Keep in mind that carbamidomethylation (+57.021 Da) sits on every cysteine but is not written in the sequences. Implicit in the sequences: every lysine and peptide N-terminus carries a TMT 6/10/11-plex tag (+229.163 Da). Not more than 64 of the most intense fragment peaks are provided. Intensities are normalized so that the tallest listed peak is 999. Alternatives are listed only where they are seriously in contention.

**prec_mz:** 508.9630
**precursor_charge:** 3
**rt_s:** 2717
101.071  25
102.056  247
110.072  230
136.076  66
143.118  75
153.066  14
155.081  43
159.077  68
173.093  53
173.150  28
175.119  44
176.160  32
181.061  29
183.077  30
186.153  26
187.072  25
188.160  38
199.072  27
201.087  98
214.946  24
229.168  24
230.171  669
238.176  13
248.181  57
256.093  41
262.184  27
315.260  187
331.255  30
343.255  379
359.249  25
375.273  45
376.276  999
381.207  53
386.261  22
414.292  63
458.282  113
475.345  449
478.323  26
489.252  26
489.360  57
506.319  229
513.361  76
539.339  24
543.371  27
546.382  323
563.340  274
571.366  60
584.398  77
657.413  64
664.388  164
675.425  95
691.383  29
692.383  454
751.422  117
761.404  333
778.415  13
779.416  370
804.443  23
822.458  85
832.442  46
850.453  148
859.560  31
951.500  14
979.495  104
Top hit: IYGESAEAVK
Confidence: near certain
Other possibilities: n/a
Monoisotopic mass: 1523.8601 Da
Explained intensity: 80%
Bonds covered: 9 of 9
From protein: RNA-binding protein FXR1 (Fxr1, Q61584)
Residues: 264-273
Residues the ladder does not order: none
Explained peaks: immonium E (102.056); immonium Y (136.076); int(SA) (159.077); int(AE-CO) (173.093); int(AE-H2O) (183.077); int(GE) (187.072); int(AE) (201.087); cleaved tag (230.171); y2++ (238.176); a1+ (315.260); b1+ (343.255); y1-NH3+ (359.249); y1+ (376.276); y2+ (475.345); a2+ (478.323); b2+ (506.319); y3+ (546.382); b3+ (563.340); y4-H2O+ (657.413); a4+ (664.388); y4+ (675.425); b4+ (692.383); a5+ (751.422); b5-H2O+ (761.404); b5+ (779.416); a6+ (822.458); b6-H2O+ (832.442); b6+ (850.453); a7+ (951.500); b7+ (979.495)

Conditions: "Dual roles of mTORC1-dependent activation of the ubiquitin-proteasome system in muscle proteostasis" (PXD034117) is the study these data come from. Source species: Mus musculus. Experimental condition: material: skeletal muscle. Proteins were cut into peptides with trypsin. MS/MS acquired on Q Exactive HF.